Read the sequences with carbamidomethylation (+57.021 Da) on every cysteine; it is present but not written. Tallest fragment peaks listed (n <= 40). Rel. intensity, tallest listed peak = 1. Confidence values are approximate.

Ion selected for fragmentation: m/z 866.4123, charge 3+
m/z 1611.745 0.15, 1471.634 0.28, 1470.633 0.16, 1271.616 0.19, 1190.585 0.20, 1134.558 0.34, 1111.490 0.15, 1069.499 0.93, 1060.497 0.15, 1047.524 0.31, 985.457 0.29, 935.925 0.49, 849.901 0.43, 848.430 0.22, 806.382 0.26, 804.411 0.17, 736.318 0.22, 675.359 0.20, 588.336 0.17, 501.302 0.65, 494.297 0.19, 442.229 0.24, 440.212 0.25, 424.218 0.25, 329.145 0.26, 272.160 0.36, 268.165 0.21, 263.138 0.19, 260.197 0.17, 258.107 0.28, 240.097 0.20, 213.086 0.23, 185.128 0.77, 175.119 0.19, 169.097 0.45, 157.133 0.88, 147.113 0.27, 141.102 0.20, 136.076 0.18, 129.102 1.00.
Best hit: ALSSTPAVGDSPENHSGSVESSPGSLK (firm)
Modifications: none | Error: -3.9 ppm | Cleavages seen: 16 of 26 | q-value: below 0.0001 | Protein's organism: Mus musculus | Observed mass: 2596.215 Da | Order not fixed by the main ion series: A1-L2, S4-T5, P6-A7, G9-D10, P12-N14, G17-V19, P23-S25
Fragment assignments: 147.113: y1+, 260.197: y2+, 501.302: y5+, 588.336: y6+, 675.359: y7+, 804.411: y8+, 1047.524: y11+, 1134.558: y12+, 1271.616: y13+, 1611.745: y16+, 806.382: y16++, 849.901: y17++, 935.925: y19++, 985.457: y20++, 1069.499: y22++, 185.128: b2+, 272.160: b3+, 129.102: y1-H2O+, 1060.497: y22-H2O++, 442.229: b5-H2O+, 157.133: a2+, 141.102: int PA-CO, 169.097: int PA, 268.165: int PAV, 329.145: int SSPG, 440.212: int PAVGD

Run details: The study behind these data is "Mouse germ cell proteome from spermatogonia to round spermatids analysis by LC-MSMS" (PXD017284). Sample from Mus musculus. Enzymatic digestion was performed using trypsin. Instrument used: Q Exactive HF. Fragmentation used: HCD.